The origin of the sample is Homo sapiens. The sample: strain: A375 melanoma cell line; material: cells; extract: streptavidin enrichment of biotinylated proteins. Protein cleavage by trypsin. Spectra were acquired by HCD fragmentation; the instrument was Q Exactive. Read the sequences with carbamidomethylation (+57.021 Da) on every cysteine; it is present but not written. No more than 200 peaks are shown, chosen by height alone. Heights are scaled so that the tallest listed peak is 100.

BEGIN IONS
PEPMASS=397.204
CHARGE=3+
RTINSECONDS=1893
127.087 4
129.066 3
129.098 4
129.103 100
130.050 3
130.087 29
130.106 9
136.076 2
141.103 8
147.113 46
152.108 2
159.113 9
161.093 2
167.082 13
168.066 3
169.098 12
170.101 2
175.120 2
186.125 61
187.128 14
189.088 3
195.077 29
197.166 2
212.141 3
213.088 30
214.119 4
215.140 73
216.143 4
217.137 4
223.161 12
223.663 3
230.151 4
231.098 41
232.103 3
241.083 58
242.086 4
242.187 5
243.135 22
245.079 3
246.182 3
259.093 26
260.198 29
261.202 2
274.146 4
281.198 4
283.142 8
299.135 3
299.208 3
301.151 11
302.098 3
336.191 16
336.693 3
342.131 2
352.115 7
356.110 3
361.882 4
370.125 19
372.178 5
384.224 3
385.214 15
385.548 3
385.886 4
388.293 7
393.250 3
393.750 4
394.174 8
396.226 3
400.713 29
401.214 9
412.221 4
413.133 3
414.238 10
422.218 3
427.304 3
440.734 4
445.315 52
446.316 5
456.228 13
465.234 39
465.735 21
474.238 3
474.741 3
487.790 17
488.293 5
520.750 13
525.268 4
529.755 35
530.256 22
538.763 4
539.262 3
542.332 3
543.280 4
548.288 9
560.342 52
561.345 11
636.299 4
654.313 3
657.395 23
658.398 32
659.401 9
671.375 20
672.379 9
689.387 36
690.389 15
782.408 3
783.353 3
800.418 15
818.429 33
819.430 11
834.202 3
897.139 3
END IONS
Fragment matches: 147.113 y1 +K, 260.198 y2 +L, 388.293 y3 +K, 445.315 y4 +G, 223.161 y4 2+, 560.342 y5 +D, 689.387 y6 +E, 818.429 y7 +E, 474.238 y8 2+ +E, 538.763 y9 2+ +E, 243.135 b2 +LE, 372.178 b3 +E, 129.103 y1-H2O, 130.087 y1-NH3, 242.187 y2-H2O, 427.304 y4-H2O, 542.332 y5-H2O, 671.375 y6-H2O, 336.191 y6-H2O 2+, 800.418 y7-H2O, 400.713 y7-H2O 2+, 465.234 y8-H2O 2+, 529.755 y9-H2O 2+, 215.140 a2, 186.125 GK internal, 231.098 EE-CO internal, 241.083 EE-H2O internal, 245.079 ED internal, 259.093 EE internal, 299.208 GKL internal, 301.151 DGK internal, 302.098 EDG internal, 414.238 DGKL internal, 130.106 y1-H2O iso1, 187.128 GK internal iso1, 216.143 a2 iso1, 223.663 y4 2+ iso1, 232.103 EE-CO internal iso1, 242.086 EE-H2O internal iso1, 261.202 y2 iso1, 336.693 y6-H2O 2+ iso1, 401.214 y7-H2O 2+ iso1, 446.316 y4 iso1, 465.735 y8-H2O 2+ iso1, 474.741 y8 2+ iso1, 530.256 y9-H2O 2+ iso1, 539.262 y9 2+ iso1, 561.345 y5 iso1, 672.379 y6-H2O iso1, 690.389 y6 iso1, 819.430 y7 iso1
ID: LEEEEDGKLK, high
Modified residues: none